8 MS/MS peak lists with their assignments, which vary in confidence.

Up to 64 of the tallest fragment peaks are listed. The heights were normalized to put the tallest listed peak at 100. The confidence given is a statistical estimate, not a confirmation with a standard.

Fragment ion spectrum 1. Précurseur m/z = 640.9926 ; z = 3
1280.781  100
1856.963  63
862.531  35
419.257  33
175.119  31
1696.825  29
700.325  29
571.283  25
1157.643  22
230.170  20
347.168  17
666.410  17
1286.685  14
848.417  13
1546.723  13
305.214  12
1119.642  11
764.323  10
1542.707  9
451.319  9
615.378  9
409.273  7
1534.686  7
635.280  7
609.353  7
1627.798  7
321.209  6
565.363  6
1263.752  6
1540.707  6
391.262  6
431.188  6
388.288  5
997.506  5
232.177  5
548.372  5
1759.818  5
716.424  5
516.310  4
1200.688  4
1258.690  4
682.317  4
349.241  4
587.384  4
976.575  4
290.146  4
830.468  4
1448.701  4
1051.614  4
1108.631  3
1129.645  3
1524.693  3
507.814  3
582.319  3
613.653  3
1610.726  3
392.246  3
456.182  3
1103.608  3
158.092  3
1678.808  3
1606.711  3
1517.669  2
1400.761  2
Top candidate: [+304.2071]-SW[+31.9898]K[+304.2071]DEPTM[+15.9949]DR - very weak
Fragment assignments:
| m/z | ion |
|---|---|
| 158.092 | y1-NH3 |
| 175.119 | y1 |
| 290.146 | y2 |
| 305.214 | whole tag |
| 392.246 | b1 |
| 571.283 | y5-CH4SO |
| 582.319 | a2 |
| 635.280 | y5 |
| 700.325 | y6-CH4SO |
| 764.323 | y6 |
| 1129.645 | a4 |
| 1157.643 | b4 |
| 1258.690 | a5 |
| 1286.685 | b5 |

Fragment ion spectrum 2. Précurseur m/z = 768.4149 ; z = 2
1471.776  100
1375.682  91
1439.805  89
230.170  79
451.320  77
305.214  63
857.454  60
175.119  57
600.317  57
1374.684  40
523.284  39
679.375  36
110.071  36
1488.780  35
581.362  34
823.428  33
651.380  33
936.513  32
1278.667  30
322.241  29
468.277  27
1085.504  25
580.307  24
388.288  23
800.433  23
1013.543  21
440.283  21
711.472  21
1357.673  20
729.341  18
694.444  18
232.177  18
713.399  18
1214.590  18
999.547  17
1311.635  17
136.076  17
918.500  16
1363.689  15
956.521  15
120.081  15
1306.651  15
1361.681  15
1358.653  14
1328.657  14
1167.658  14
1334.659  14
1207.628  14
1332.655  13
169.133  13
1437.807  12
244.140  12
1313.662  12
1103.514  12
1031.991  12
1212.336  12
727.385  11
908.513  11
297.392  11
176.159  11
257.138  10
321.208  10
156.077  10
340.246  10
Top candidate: [+304.2071]-W[+31.9898]GVGSIC[+45.9877]K[+304.2071] - weak
Fragment assignments:
| m/z | ion |
|---|---|
| 305.214 | whole tag |
| 451.320 | y1 |
| 523.284 | b1 |
| 580.307 | b2 |
| 600.317 | y2 |
| 651.380 | a3 |
| 679.375 | b3 |
| 713.399 | y3 |
| 800.433 | y4 |
| 823.428 | b5 |
| 857.454 | y5 |
| 908.513 | a6 |
| 918.500 | b6-H2O |
| 936.513 | b6 |
| 956.521 | y6 |
| 1013.543 | y7 |
| 1085.504 | b7 |

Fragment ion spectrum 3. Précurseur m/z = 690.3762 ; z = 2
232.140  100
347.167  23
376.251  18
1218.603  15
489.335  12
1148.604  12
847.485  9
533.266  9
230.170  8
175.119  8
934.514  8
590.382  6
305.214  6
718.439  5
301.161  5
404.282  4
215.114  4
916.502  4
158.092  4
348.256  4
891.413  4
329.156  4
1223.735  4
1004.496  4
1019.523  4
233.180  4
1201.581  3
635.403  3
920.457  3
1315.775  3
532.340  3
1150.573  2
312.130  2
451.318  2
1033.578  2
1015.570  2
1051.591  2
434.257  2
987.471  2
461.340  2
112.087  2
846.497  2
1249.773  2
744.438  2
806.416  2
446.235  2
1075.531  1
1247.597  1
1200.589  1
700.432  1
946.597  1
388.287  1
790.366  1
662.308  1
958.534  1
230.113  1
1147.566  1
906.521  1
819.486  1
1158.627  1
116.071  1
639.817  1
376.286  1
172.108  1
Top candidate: [+304.2071]-AITQESVN[+0.9840]GR - very strong
Fragment assignments:
| m/z | ion |
|---|---|
| 112.087 | imm(R-NH3) |
| 158.092 | y1-NH3 |
| 175.119 | y1 |
| 215.114 | y2-NH3 |
| 230.113 | internal TQ |
| 232.140 | y2 |
| 305.214 | whole tag |
| 329.156 | y3-H2O |
| 347.167 | y3 |
| 348.256 | a1 |
| 376.251 | b1 |
| 446.235 | y4 |
| 461.340 | a2 |
| 489.335 | b2 |
| 533.266 | y5 |
| 590.382 | b3 |
| 662.308 | y6 |
| 700.432 | b4-H2O |
| 718.439 | b4 |
| 790.366 | y7 |
| 819.486 | a5 |
| 847.485 | b5 |
| 891.413 | y8 |
| 906.521 | a6 |
| 916.502 | b6-H2O |
| 934.514 | b6 |
| 987.471 | y9-NH3 |
| 1004.496 | y9 |
| 1015.570 | b7-H2O |
| 1033.578 | b7 |
| 1148.604 | b8 |

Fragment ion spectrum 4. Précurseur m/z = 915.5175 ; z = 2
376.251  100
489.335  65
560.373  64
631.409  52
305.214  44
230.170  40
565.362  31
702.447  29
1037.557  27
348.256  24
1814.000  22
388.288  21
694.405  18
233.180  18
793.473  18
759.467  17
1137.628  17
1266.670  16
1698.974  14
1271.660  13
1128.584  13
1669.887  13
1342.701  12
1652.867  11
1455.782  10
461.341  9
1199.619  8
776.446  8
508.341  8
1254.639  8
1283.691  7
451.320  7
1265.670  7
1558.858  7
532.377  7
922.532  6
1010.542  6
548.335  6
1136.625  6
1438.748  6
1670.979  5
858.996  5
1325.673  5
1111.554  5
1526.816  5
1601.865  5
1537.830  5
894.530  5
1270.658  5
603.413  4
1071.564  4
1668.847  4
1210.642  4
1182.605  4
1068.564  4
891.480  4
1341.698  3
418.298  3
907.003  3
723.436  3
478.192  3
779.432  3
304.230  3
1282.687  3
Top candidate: [+304.2071]-ALAAAGYDVEK[+304.2071]N - very strong
Fragment assignments:
| m/z | ion |
|---|---|
| 305.214 | whole tag |
| 348.256 | a1 |
| 376.251 | b1 |
| 461.341 | a2 |
| 489.335 | b2 |
| 532.377 | a3 |
| 548.335 | y2-NH3 |
| 560.373 | b3 |
| 565.362 | y2 |
| 603.413 | a4 |
| 631.409 | b4 |
| 694.405 | y3 |
| 702.447 | b5 |
| 759.467 | b6 |
| 776.446 | y4-NH3 |
| 793.473 | y4 |
| 891.480 | y5-NH3 |
| 894.530 | a7 |
| 907.003 | precursor-NH3 2+ |
| 922.532 | b7 |
| 1037.557 | b8 |
| 1071.564 | y6 |
| 1111.554 | y7-NH3 |
| 1128.584 | y7 |
| 1136.625 | b9 |
| 1182.605 | y8-NH3 |
| 1199.619 | y8 |
| 1265.670 | b10 |
| 1270.658 | y9 |
| 1341.698 | y10 |

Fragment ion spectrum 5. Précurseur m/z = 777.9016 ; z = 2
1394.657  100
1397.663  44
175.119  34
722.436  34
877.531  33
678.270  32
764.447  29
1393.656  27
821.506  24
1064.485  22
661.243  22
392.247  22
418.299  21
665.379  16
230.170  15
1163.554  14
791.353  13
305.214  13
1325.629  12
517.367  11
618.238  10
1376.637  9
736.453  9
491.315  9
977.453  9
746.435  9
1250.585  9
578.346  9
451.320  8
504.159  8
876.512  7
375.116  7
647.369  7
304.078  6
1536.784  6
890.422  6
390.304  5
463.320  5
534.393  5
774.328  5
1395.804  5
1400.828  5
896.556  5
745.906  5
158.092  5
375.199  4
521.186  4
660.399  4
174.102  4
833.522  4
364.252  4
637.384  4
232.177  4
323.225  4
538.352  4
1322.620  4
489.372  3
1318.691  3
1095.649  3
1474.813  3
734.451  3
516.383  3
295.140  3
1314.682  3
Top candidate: [+304.2071]-SVSSVLPGC[+45.9877]AER - strong
Fragment assignments:
| m/z | ion |
|---|---|
| 158.092 | y1-NH3 |
| 175.119 | y1 |
| 304.078 | internal PGC[+45.9877] |
| 305.214 | whole tag |
| 364.252 | a1 |
| 375.116 | internal PGC[+45.9877]A |
| 375.199 | y3 |
| 392.247 | b1 |
| 463.320 | a2 |
| 491.315 | b2 |
| 504.159 | internal PGC[+45.9877]AE |
| 578.346 | b3 |
| 637.384 | a4 |
| 647.369 | b4-H2O |
| 661.243 | y6-NH3 |
| 665.379 | b4 |
| 678.270 | y6 |
| 736.453 | a5 |
| 746.435 | b5-H2O |
| 764.447 | b5 |
| 774.328 | y7-NH3 |
| 791.353 | y7 |
| 877.531 | b6 |
| 890.422 | y8 |
| 977.453 | y9 |
| 1064.485 | y10 |
| 1163.554 | y11 |

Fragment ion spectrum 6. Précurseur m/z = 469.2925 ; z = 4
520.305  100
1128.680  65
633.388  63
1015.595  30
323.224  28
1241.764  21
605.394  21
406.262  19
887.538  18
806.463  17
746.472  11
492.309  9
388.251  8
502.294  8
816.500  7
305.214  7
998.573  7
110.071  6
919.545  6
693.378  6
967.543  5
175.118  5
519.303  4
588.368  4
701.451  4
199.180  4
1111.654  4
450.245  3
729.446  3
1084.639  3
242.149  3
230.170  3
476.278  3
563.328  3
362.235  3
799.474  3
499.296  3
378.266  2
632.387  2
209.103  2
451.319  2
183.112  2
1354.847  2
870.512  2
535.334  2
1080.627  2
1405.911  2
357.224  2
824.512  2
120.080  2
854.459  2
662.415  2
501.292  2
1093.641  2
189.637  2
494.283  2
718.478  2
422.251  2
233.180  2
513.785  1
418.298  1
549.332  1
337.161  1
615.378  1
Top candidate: no confident match

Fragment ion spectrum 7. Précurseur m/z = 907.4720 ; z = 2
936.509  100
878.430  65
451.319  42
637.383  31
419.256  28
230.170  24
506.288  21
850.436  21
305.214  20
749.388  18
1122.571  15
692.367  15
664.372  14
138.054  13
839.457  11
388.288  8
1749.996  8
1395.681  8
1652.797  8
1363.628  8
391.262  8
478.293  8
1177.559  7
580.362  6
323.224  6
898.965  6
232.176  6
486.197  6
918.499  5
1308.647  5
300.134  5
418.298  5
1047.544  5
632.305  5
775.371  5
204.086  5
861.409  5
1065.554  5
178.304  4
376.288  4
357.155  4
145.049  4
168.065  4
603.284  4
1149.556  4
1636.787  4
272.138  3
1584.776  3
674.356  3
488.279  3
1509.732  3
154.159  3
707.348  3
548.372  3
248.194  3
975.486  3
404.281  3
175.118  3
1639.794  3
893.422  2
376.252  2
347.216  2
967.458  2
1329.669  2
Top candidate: [+304.2071]-NSWGEPW[+15.9949]GEK[+304.2071] - strong
Fragment assignments:
| m/z | ion |
|---|---|
| 272.138 | internal PW[+15.9949]-CO |
| 300.134 | internal PW[+15.9949] |
| 305.214 | whole tag |
| 357.155 | internal PW[+15.9949]G |
| 391.262 | a1 |
| 419.256 | b1 |
| 451.319 | y1 |
| 478.293 | a2 |
| 486.197 | internal GEPW[+15.9949] |
| 488.279 | b2-H2O |
| 506.288 | b2 |
| 580.362 | y2 |
| 637.383 | y3 |
| 664.372 | a3 |
| 674.356 | b3-H2O |
| 692.367 | b3 |
| 749.388 | b4 |
| 839.457 | y4 |
| 850.436 | a5 |
| 861.409 | b5-NH3 |
| 878.430 | b5 |
| 898.965 | precursor-NH3 2+ |
| 918.499 | y5-H2O |
| 936.509 | y5 |
| 975.486 | b6 |
| 1047.544 | y6-H2O |
| 1065.554 | y6 |
| 1122.571 | y7 |
| 1149.556 | a7 |
| 1177.559 | b7 |
| 1308.647 | y8 |
| 1363.628 | b9 |
| 1395.681 | y9 |

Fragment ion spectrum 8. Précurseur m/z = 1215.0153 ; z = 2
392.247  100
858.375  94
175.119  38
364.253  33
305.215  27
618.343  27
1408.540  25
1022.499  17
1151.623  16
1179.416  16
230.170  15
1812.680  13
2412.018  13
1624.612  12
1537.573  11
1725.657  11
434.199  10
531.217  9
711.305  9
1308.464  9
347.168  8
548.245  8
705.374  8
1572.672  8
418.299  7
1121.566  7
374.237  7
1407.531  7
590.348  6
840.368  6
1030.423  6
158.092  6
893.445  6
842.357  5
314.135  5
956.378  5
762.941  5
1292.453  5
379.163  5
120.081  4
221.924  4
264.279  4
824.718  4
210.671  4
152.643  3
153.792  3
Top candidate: [+304.2071]-SPESTSEVEC[+45.9877]GDFYNSGDR - strong
Fragment assignments:
| m/z | ion |
|---|---|
| 120.081 | imm(F) |
| 158.092 | y1-NH3 |
| 175.119 | y1 |
| 305.215 | whole tag |
| 314.135 | internal PES |
| 347.168 | y3 |
| 364.253 | a1 |
| 392.247 | b1 |
| 434.199 | y4 |
| 531.217 | y5-NH3 |
| 548.245 | y5 |
| 590.348 | a3 |
| 618.343 | b3 |
| 705.374 | b4 |
| 711.305 | y6 |
| 840.368 | y7-H2O |
| 858.375 | y7 |
| 956.378 | y8-NH3 |
| 1022.499 | b7 |
| 1030.423 | y9 |
| 1121.566 | b8 |
| 1179.416 | y10 |
| 1308.464 | y11 |
| 1407.531 | y12 |

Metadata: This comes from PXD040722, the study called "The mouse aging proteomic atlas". Material from Mus musculus was analysed. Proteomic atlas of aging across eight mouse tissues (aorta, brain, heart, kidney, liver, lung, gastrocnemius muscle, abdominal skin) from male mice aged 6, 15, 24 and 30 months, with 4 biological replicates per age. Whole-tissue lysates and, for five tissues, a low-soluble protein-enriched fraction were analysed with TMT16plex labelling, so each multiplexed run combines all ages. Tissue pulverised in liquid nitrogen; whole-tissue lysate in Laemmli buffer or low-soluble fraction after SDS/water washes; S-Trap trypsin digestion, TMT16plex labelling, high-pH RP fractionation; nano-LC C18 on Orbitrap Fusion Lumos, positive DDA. Enzyme used for proteolysis: trypsin. The measurements were made on Orbitrap Fusion Lumos.